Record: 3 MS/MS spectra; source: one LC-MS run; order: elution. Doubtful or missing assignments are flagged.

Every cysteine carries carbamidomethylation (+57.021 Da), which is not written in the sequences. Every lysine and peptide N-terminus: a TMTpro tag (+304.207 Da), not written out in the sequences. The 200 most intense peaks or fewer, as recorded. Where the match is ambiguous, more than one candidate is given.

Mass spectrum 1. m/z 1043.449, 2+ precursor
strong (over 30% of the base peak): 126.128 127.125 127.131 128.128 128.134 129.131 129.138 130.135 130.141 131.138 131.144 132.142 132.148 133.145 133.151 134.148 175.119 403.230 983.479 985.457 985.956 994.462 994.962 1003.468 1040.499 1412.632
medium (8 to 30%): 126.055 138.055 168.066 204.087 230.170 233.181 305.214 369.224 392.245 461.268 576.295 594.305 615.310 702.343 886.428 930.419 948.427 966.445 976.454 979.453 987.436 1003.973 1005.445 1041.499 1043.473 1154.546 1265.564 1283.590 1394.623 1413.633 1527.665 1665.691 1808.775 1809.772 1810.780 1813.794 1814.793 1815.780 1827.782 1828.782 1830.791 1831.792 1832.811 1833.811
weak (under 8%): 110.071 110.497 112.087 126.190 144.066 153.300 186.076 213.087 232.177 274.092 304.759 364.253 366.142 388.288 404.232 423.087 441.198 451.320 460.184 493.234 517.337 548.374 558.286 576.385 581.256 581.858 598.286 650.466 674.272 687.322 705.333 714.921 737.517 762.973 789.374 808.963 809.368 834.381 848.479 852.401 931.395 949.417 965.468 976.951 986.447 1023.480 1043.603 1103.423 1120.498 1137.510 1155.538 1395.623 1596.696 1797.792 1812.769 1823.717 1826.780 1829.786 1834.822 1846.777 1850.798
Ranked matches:
* SS[Phospho]DEENGPPSSPDLDR, 0.98
Mods: phosphorylation on S2
Backbone bonds with an ion: 13 of 15
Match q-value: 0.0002
Protein: Proline-rich AKT1 substrate 1 (AKT1S1, Q96B36)
Protein positions: 202-217
Protein's organism: Homo sapiens
Assignments:
ion	m/z
prec-H3PO4^2	994.462
reporter ion	134.148
reporter ion	133.145
reporter ion	131.144
reporter ion	132.142
reporter ion	127.125
reporter ion	132.148
reporter ion	127.131
reporter ion	130.135
reporter ion	130.141
y1	175.119
reporter ion	128.134
reporter ion	131.138
reporter ion	129.138
reporter ion	133.151
reporter ion	126.128
reporter ion	129.131
reporter ion	128.128
y3	403.230
y9	983.479
y10	1040.499
prec-H3PO4^2 13C	994.962
y13	1412.632
y5	615.310
y11	1154.546
tag ion	305.214
b3-H3PO4	576.295
b2-H3PO4	461.268
y6	702.343
y12	1283.590
y13 13C	1413.633
y9-NH3	966.445
y8	886.428
y13-H2O	1394.623
b7-H3PO4	1005.445
b15-H3PO4 13C	1814.793
b1	392.245
b15-H3PO4	1813.794
y14	1527.665
b6-H3PO4	948.427
y10 13C	1041.499
b7	1103.423
b5-H3PO4	834.381
y10-NH3	1023.480
y7	789.374
y5-NH3	598.286
int. PDLD	441.198
y11-NH3	1137.510
b4-H3PO4	705.333
y9-H2O	965.468
y13-H2O 13C	1395.623
b3	674.272
immonium R-NH3	112.087
int. PPSSPD	581.256
y3 13C	404.232
int. PD	213.087
a1	364.253

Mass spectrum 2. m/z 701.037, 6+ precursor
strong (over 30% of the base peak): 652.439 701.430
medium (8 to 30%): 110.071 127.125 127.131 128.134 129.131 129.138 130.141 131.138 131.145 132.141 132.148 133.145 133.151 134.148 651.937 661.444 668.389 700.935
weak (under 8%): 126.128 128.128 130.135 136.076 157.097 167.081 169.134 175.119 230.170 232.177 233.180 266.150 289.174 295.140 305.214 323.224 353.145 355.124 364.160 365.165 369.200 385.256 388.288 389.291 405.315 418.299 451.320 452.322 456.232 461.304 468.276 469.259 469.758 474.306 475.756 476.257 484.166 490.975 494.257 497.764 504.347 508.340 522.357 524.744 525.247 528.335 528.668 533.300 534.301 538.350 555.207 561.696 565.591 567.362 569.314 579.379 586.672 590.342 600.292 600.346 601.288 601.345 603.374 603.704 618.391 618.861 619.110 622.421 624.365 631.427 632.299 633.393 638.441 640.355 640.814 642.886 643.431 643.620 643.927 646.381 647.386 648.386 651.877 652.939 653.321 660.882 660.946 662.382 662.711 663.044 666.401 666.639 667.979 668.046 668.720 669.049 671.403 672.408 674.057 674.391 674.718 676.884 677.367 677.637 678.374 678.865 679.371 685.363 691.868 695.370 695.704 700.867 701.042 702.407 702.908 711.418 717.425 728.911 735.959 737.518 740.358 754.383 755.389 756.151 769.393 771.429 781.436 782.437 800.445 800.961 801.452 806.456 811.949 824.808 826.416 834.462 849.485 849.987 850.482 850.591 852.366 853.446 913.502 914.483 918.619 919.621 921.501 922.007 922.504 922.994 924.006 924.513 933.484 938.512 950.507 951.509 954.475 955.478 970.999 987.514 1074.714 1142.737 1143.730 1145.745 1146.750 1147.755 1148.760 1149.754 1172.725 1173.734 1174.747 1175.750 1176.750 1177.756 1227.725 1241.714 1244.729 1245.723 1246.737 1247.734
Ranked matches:
* KKGEDLVGSLNGGHANVHPS[Phospho]QEQGEALSGHR, 0.70
* KKGEDLVGS[Phospho]LNGGHANVHPSQEQGEALSGHR, 0.15
The doubt is over which residue is modified.
Protein: UV radiation resistance-associated gene protein (UVRAG, Q9P2Y5)
Protein positions: 563-593
Protein's organism: Homo sapiens
Assignments for the first candidate:
ion	m/z
reporter ion	132.148
reporter ion	134.148
reporter ion	132.141
reporter ion	131.145
reporter ion	133.145
reporter ion	131.138
reporter ion	127.125
reporter ion	129.131
reporter ion	127.131
reporter ion	133.151
immonium H	110.071
reporter ion	128.134
reporter ion	130.141
reporter ion	129.138
reporter ion	126.128
reporter ion	130.135
reporter ion	128.128
y1	175.119
tag ion	305.214
y6	640.355
b5^3	490.975
y8	826.416
b16^2	1245.723
y4	456.232
y9	954.475
b6^3	528.668
y5	569.314
y7	769.393
b1	737.518
b5^2	735.959
y3	369.200
y9 13C	955.478
b7^3	561.696

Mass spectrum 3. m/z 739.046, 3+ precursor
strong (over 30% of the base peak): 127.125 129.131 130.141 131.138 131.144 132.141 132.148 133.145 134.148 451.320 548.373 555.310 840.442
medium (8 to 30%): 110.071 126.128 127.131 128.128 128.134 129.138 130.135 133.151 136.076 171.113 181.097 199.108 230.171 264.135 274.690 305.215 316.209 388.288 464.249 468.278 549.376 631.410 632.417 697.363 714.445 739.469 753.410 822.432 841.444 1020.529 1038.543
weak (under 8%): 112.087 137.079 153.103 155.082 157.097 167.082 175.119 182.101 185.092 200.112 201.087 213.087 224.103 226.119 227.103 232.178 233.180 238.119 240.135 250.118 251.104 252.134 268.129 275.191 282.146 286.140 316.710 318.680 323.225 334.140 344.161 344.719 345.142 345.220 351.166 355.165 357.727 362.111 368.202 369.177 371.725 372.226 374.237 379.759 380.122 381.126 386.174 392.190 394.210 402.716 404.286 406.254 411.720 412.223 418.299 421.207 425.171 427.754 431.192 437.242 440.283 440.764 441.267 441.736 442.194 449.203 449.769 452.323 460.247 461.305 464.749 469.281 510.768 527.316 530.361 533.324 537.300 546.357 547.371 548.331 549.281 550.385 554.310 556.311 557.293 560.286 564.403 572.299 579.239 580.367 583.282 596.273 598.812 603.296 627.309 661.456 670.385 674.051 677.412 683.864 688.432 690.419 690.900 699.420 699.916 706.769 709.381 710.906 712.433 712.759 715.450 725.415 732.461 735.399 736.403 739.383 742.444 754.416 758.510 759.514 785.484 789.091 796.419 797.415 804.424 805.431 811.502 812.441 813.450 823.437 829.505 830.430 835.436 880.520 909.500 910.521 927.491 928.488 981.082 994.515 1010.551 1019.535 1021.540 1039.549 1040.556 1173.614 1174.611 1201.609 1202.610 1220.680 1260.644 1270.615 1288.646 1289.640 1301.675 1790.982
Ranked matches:
* YSPTSPTYSPTT[Phospho]PK, 0.99
Mods: phosphorylation on T12
Backbone bonds with an ion: 10 of 13
Protein: DNA-directed RNA polymerase II subunit RPB1 (POLR2A, P24928)
Protein positions: 1874-1887
Protein's organism: Homo sapiens
Assignments:
ion	m/z
y2	548.373
reporter ion	132.141
b5	840.442
reporter ion	131.144
reporter ion	132.148
reporter ion	134.148
b2	555.310
reporter ion	131.138
reporter ion	133.145
reporter ion	130.141
y1	451.320
reporter ion	127.125
reporter ion	129.131
y3-H3PO4	631.410
immonium Y	136.076
reporter ion	127.131
reporter ion	128.128
reporter ion	133.151
reporter ion	130.135
reporter ion	128.134
reporter ion	126.128
b1	468.278
reporter ion	129.138
b4	753.410
y2^2	274.690
y2 13C	549.376
int. PT-H2O	181.097
y3-H3PO4^2	316.209
b5 13C	841.444
tag ion	305.215
b5-H2O	822.432
b7	1038.543
int. PT-CO	171.113
b7-H2O	1020.529
int. PT	199.108
y5^2	464.249
y3-H3PO4 13C	632.417
b2 13C	556.311
int. SPT-H2O	268.129
b4 13C	754.416
b4-H2O	735.399
a1	440.283
int. PTT[Phospho]	380.122
int. SP	185.092
int. SP-H2O	167.082
b7 13C	1039.549
y1 13C	452.323
b8	1201.609
a4	725.415
a8	1173.614
b7-H2O 13C	1021.540
int. SP-CO	157.097
y5	927.491
y5^2 13C	464.749
b5-H2O 13C	823.437
b2-H2O	537.300
y2^2 13C	275.191
int. YS	251.104
int. SPT	286.140
a2	527.316
int. PTT[Phospho]-H2O	362.111
a8 13C	1174.611
immonium Y 13C	137.079
y3-H3PO4^2 13C	316.710
b8 13C	1202.610
b1 13C	469.281
a9	1260.644
y4-H3PO4	732.461
int. SPTY	449.203
y5 13C	928.488
b9	1288.646
b7 13C2	1040.556
y4	830.430
int. PT-H2O 13C	182.101
b9 13C	1289.640
int. PT 13C	200.112
a7	1010.551
b4-H2O 13C	736.403
int. PTT[Phospho] 13C	381.126
y5-H3PO4	829.505
y2-H2O	530.361

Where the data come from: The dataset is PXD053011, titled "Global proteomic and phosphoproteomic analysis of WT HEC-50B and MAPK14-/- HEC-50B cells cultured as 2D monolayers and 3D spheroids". Sample source (organism): Homo sapiens. Conditions of this sample: strain: HEC-50B; material: cells; time: 12 days culture; extract: phosphopeptides (Fe-NTA enrichment); mixed conditions: wild type and MAPK14 knockout, 2D monolayer and 3D spheroid; fraction: 1. Cleavage enzyme: trypsin. Acquisition details: instrument Orbitrap Exploris 480, fragmentation HCD.